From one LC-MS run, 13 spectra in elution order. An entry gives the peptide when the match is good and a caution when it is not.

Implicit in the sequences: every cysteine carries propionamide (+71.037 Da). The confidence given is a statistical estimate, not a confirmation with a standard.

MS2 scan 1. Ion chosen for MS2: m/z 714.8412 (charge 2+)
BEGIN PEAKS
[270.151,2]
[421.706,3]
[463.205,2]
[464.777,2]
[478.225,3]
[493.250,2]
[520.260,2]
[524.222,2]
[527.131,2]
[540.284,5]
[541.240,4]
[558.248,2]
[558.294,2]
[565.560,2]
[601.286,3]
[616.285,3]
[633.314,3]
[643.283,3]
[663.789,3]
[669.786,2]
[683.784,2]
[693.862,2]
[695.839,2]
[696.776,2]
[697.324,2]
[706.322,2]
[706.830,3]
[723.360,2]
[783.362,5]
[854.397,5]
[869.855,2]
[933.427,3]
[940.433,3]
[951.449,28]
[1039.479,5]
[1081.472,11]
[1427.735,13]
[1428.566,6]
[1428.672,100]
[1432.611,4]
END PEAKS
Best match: YADKPAGTYSGGNK
Conf.: probable
Other contenders: -
Cleavages seen: 5 of 13; Protein match: ATP-binding cassette sub-family A member 2 (ABCA2, Q9BZC7); Species: Homo sapiens
Fragment assignments: 783.36 is y8, 854.40 is y9, 951.45 is y10, 540.28 is y11++, 633.31 is y13++, 478.23 is b4, 933.43 is y10-H2O, 558.25 is b5-NH3, 706.32 is precursor-NH3++, 1428.67 is precursor, 706.83 is precursor-NH3++ 13C

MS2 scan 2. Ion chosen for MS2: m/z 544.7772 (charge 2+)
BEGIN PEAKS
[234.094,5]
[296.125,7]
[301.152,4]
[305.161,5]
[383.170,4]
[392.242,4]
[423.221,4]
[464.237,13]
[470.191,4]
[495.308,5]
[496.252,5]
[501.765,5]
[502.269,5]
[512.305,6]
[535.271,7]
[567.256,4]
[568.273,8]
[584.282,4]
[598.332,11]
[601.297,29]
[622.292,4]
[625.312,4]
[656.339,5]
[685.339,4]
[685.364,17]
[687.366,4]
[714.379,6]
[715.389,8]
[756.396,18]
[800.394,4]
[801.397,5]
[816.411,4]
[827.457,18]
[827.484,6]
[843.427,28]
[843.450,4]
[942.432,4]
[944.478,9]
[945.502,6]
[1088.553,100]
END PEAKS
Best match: SCLIHTSEK
Conf.: secure
Other contenders: -
Cleavages seen: 5 of 8; Protein match: Zinc transporter ZIP6 (SLC39A6, Q13433); Species: Homo sapiens
Fragment assignments: 464.24 is y4, 601.30 is y5, 301.15 is y5++, 714.38 is y6, 827.46 is y7, 625.31 is b5, 942.43 is b8, 234.09 is a2

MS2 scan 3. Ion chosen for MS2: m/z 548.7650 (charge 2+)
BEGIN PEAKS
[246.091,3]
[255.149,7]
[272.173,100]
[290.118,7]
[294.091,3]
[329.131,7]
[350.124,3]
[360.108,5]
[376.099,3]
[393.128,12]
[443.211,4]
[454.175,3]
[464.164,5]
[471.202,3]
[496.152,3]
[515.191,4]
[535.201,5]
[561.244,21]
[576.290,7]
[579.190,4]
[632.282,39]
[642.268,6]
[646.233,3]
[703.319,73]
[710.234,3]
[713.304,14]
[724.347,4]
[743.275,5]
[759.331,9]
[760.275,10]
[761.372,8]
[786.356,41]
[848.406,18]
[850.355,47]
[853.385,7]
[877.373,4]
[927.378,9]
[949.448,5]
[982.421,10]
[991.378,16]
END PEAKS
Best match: FTSGQCQVR
Conf.: probable
Other contenders: -
Cleavages seen: 4 of 8; Protein match: 1-acyl-sn-glycerol-3-phosphate acyltransferase alpha (AGPAT1, Q99943); Species: Homo sapiens
Fragment assignments: 576.29 is y4, 761.37 is y6, 848.41 is y7, 949.45 is y8
Apparently also in the isolation window: NMM[Oxidation]AACDPR, 2+, precursor 548.22. Ions: 246.09 is b2, 272.17 is y2, 393.13 is b3, 464.16 is b4, 535.20 is b5, 561.24 is y4, 632.28 is y5, 703.32 is y6, 850.36 is y7

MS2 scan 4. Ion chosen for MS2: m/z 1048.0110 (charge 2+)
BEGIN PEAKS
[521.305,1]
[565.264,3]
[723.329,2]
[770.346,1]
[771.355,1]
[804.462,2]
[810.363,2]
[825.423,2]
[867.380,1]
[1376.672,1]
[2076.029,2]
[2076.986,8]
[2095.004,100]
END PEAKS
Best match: HFIEQGINVCLCQSYAK
Conf.: uncertain
Other contenders: -
Fragment assignments: 770.35 is y6, 825.42 is b7, 2095.00 is precursor

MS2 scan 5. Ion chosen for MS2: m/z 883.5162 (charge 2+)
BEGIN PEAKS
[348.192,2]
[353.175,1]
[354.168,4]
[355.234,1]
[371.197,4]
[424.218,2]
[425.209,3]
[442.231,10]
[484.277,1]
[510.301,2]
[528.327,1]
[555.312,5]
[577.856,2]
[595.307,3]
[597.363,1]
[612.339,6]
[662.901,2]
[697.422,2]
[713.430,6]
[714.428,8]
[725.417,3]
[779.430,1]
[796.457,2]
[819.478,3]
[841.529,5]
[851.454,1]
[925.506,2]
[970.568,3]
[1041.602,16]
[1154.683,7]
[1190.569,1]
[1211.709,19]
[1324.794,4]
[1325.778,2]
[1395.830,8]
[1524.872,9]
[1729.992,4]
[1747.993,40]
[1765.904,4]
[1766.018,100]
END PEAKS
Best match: QLEALGLAEKPQLVTR
Conf.: secure
Other contenders: -
Cleavages seen: 10 of 15; Protein match: Synaptojanin-1 (SYNJ1, O43426); Species: Homo sapiens
Fragment assignments: 713.43 is y6, 841.53 is y7, 970.57 is y8, 1041.60 is y9, 1154.68 is y10, 577.86 is y10++, 1211.71 is y11, 1324.79 is y12, 662.90 is y12++, 1395.83 is y13, 1524.87 is y14, 819.48 is y15++, 371.20 is b3, 442.23 is b4, 555.31 is b5, 612.34 is b6, 725.42 is b7, 796.46 is b8, 925.51 is b9, 597.36 is y11-H2O++, 354.17 is b3-NH3, 424.22 is b4-H2O, 425.21 is b4-NH3, 595.31 is b6-NH3, 779.43 is b8-NH3, 697.42 is a7, 1766.02 is precursor, 355.23 is ALGL internal

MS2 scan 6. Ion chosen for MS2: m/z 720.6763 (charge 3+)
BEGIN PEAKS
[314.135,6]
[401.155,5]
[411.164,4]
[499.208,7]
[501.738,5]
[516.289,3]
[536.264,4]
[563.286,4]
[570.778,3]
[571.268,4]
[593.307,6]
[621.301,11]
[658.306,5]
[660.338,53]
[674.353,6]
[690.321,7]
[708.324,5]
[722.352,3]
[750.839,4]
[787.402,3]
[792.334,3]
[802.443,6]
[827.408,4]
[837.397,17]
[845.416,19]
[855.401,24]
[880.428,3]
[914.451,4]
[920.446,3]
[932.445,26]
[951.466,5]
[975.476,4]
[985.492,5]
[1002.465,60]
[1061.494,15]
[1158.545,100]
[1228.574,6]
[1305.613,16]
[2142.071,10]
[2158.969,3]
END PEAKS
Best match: SEHGPISFFPESGQPECLK
Conf.: secure
Other contenders: -
Cleavages seen: 10 of 18; Protein match: Zinc finger protein 512 (ZNF512, Q96ME7); Species: Homo sapiens
Fragment assignments: 563.29 is y4, 660.34 is y5, 845.42 is y7, 932.45 is y8, 1061.49 is y9, 1158.55 is y10, 1305.61 is y11, 411.16 is b4, 621.30 is b6, 708.32 is b7, 855.40 is b8, 1002.47 is b9, 501.74 is b9++, 1228.57 is b11, 658.31 is b12++, 750.84 is b14++, 827.41 is y7-H2O, 914.45 is y8-H2O, 570.78 is y10-H2O++, 571.27 is y10-NH3++, 690.32 is b7-H2O, 837.40 is b8-H2O, 593.31 is a6, 314.14 is PES internal

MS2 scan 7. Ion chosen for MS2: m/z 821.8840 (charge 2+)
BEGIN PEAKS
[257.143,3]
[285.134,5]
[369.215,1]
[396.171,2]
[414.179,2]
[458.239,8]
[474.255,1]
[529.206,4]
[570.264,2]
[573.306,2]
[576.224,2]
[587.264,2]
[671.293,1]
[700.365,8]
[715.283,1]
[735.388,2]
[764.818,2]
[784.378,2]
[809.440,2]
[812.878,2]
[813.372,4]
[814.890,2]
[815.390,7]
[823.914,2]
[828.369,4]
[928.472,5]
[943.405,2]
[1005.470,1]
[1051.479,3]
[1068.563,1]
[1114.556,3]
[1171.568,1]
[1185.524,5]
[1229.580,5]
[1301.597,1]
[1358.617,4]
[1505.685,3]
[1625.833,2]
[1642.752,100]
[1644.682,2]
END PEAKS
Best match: HFEDWIDLEPEGR
Conf.: secure
Other contenders: -
Cleavages seen: 8 of 12; Protein match: Protein kinase C epsilon type (PRKCE, Q02156); Species: Homo sapiens
Fragment assignments: 458.24 is y4, 700.37 is y6, 815.39 is y7, 928.47 is y8, 1114.56 is y9, 1229.58 is y10, 1358.62 is y11, 1505.69 is y12, 285.13 is b2, 414.18 is b3, 529.21 is b4, 715.28 is b5, 828.37 is b6, 943.41 is b7, 1185.52 is b9, 671.29 is y11-NH3++, 396.17 is b3-H2O, 257.14 is a2, 812.88 is precursor-H2O++, 813.37 is precursor-NH3++, 1642.75 is precursor

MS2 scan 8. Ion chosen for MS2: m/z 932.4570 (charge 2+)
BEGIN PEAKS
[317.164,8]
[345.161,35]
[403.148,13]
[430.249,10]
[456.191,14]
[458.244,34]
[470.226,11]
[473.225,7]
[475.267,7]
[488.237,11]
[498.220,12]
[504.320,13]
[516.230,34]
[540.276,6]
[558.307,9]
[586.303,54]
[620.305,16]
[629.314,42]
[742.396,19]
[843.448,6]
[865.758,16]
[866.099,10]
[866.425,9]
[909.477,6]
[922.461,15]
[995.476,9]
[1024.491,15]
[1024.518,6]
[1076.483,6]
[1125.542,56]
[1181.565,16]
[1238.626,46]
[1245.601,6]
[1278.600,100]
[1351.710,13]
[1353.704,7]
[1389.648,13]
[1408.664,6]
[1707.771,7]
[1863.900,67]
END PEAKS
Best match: CGIIQPGEDFLCLEGK
Conf.: probable
Other contenders: -
Cleavages seen: 6 of 15; Protein match: Plasma membrane calcium-transporting ATPase 3 (ATP2B3, Q16720); Species: Homo sapiens
Fragment assignments: 620.31 is y5, 995.48 is y8, 1181.57 is y10, 1278.60 is y11, 345.16 is b3, 458.24 is b4, 586.30 is b5, 1389.65 is y12-NH3, 317.16 is a3, 430.25 is a4, 558.31 is a5, 1863.90 is precursor

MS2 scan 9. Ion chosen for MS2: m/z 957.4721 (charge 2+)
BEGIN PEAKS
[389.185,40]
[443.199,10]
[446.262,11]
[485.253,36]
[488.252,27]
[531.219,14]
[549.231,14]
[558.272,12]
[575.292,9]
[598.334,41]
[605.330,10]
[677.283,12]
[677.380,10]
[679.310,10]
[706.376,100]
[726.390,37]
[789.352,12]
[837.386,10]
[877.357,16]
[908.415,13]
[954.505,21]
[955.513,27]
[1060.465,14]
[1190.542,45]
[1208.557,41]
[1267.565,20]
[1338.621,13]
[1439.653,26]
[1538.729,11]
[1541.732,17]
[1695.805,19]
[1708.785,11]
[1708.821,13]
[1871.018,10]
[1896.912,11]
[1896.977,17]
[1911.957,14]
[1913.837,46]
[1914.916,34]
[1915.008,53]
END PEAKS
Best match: YVLVTAGPVFTEEM[Oxidation]WR
Conf.: probable
Other contenders: -
Cleavages seen: 4 of 15; Protein match: Brefeldin A-inhibited guanine nucleotide-exchange protein 3 (ARFGEF3, Q5TH69); Species: Homo sapiens
Fragment assignments: 1267.57 is y10, 1338.62 is y11, 1439.65 is y12, 1538.73 is y13

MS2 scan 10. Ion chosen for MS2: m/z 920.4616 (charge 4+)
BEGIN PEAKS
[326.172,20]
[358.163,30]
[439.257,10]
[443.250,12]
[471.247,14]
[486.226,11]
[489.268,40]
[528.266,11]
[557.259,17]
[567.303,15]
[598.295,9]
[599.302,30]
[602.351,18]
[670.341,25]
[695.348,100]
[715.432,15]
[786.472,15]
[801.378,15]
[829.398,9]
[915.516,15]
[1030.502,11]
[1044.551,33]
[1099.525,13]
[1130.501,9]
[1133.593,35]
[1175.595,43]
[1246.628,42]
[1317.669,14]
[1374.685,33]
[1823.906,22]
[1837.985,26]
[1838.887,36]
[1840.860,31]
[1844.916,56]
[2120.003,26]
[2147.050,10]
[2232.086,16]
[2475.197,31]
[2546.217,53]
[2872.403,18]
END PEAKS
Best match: DVNPSILFSSHQEHQDTLALGGQAPIDIPPDNPR
Conf.: uncertain
Other contenders: -
Fragment assignments: 598.30 is y5, 695.35 is y6, 1133.59 is y10, 567.30 is y10++, 1044.55 is y20++, 599.30 is b11++, 2120.00 is b19, 2475.20 is b23, 2546.22 is b24, 326.17 is PID internal, 439.26 is PIDI internal

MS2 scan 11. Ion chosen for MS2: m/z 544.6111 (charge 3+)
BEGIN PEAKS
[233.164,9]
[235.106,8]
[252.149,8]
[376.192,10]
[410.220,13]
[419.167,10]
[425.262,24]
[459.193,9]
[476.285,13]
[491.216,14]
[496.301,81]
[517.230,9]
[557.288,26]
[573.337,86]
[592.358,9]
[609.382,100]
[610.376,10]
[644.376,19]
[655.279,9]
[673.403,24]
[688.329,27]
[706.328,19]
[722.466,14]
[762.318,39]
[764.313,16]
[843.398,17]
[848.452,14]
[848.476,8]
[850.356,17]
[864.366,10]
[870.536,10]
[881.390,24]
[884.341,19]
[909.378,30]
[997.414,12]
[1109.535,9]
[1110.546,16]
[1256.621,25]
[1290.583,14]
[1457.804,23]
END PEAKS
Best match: FDLFDFCYHLLK
Conf.: probable
Other contenders: -
Cleavages seen: 3 of 11; Protein match: Cytoplasmic FMR1-interacting protein 2 (CYFIP2, Q96F07); Species: Homo sapiens
Fragment assignments: 673.40 is y5, 1109.54 is y8, 1256.62 is y9, 376.19 is b3, 235.11 is a2
Apparently also in the isolation window: CPFIDDFILALHR, 3+, precursor 544.28. Ions: 425.26 is y3, 496.30 is y4, 609.38 is y5, 722.47 is y6, 909.38 is b7

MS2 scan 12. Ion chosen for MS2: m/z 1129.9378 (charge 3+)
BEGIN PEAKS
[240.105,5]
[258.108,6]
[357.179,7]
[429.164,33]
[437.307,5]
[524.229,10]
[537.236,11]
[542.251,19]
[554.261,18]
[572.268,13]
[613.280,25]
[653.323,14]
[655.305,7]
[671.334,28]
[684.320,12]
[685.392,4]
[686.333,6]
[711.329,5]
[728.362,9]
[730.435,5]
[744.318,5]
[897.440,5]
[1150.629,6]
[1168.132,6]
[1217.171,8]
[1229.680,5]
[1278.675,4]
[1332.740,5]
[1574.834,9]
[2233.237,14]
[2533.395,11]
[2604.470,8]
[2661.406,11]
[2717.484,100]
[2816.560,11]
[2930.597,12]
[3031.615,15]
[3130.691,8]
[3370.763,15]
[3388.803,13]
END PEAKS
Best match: EQVTNVGGAVVTGVTAVAQKTVEGAGSIAAATGFVK
Conf.: probable
Other contenders: -
Cleavages seen: 9 of 35; Protein match: Alpha-synuclein (SNCA, P37840); Species: Homo sapiens
Fragment assignments: 1278.68 is y14, 2233.24 is y24, 1217.17 is y26++, 2717.48 is y30, 2816.56 is y31, 2930.60 is y32, 3031.62 is y33, 3130.69 is y34, 258.11 is b2, 357.18 is b3, 572.27 is b5, 671.33 is b6, 728.36 is b7, 554.26 is b5-H2O, 653.32 is b6-H2O, 711.33 is b7-NH3

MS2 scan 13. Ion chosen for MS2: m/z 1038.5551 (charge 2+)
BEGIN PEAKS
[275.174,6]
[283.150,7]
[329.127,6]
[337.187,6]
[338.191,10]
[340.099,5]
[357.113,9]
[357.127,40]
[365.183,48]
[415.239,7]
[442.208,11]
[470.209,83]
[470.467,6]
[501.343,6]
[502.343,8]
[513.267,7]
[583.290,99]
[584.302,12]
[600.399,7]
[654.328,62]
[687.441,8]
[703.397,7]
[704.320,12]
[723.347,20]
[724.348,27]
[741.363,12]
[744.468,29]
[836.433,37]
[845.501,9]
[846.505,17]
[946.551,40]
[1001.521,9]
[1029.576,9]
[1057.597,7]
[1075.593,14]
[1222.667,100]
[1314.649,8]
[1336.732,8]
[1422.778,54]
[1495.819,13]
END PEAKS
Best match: [Gln->pyro-Glu]-QACILASIFETTGSVLLGAK
Conf.: secure
Other contenders: -
Cleavages seen: 14 of 19; Protein match: Sodium-dependent phosphate transporter 2 (SLC20A2, Q08357); Species: Homo sapiens
Fragment assignments: 275.17 is y3, 501.34 is y5, 600.40 is y6, 687.44 is y7, 744.47 is y8, 845.50 is y9, 946.55 is y10, 1075.59 is y11, 1222.67 is y12, 1422.78 is y14, 357.13 is b3, 470.21 is b4, 583.29 is b5, 654.33 is b6, 741.36 is b7, 1001.52 is b9, 1057.60 is y11-H2O, 340.10 is b3-NH3, 723.35 is b7-H2O, 724.35 is b7-NH3, 836.43 is b8-H2O, 1314.65 is b12-H2O, 329.13 is a3

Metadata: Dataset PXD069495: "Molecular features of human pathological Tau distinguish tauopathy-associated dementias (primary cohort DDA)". The sample is from Homo sapiens. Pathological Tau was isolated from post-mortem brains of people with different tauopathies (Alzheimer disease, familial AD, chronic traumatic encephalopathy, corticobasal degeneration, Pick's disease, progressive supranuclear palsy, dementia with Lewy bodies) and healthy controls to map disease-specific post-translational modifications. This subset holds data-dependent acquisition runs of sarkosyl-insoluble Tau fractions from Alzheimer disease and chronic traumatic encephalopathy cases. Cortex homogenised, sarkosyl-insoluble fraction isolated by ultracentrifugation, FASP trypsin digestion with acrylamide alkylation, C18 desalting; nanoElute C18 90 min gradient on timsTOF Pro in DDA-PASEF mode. Experimental condition: material: cerebral cortex; clinical group: chronic traumatic encephalopathy; extract: sarkosyl-insoluble fraction. Digested with trypsin. Acquisition instrument: timsTOF Pro.